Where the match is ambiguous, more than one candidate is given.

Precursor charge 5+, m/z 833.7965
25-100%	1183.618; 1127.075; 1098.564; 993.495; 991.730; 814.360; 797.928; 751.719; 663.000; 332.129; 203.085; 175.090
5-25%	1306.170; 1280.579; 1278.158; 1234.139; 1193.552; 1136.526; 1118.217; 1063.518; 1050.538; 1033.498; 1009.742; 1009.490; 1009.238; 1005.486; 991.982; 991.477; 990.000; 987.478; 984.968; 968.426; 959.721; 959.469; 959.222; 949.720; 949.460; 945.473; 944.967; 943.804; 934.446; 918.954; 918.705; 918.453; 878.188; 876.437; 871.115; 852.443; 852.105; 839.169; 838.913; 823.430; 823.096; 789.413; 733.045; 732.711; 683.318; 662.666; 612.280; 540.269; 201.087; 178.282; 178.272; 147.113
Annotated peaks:
m/z 147.113: y1 +K
m/z 540.269: y4 +YTE
m/z 876.437: y14++
m/z 944.967: y15++ +H
m/z 993.495: y16++ +P
m/z 662.666: y16+++
m/z 1098.564: y18++ +PL
m/z 732.711: y18+++
m/z 1127.075: y19++ +G
m/z 751.719: y19+++
m/z 1183.618: y20++ +I
m/z 789.413: y20+++
m/z 1234.139: y21++ +T
m/z 823.096: y21+++
m/z 852.105: y22+++ +S
m/z 1306.170: y23++ +G
m/z 871.115: y23+++
m/z 991.477: y27+++
m/z 203.085: b2 +MA
m/z 332.129: b3 +E
m/z 814.360: b6 +YYR
m/z 968.426: b8 +PG
m/z 1136.526: b10 +PA
m/z 1193.552: b11 +G
m/z 1280.579: b12 +S
m/z 175.090: a2
m/z 201.087: internal-AE
m/z 612.280: internal-EYYR
m/z 663.000: y16+++ iso1
m/z 733.045: y18+++ iso1
m/z 823.430: y21+++ iso1
m/z 852.443: y22+++ iso1
m/z 945.473: y15++ iso1
Putative IDs:
1. MAEYYRPGPAGSGGC[Carbamidomethyl]GSTIGPLPHDVEVAIRQWDYTEK | good, 90%
Modified residues: carbamidomethylation on C15; Precursor mass error: -0.2 ppm; Matched intensity: 65%; Bonds covered: 18 of 37; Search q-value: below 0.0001; Protein: Mediator of RNA polymerase II transcription subunit 12 (MED12, Q93074); Taxon: Homo sapiens; Precursor neutral mass: 4163.946 Da

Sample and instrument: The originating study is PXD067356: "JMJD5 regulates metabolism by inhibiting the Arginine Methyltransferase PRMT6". Species in the dataset: Homo sapiens and Mus musculus. The sample: genotype: JMJD5 catalytically dead mutant. Enzyme: trypsin. Instrument and fragmentation method: Orbitrap Fusion Lumos, HCD.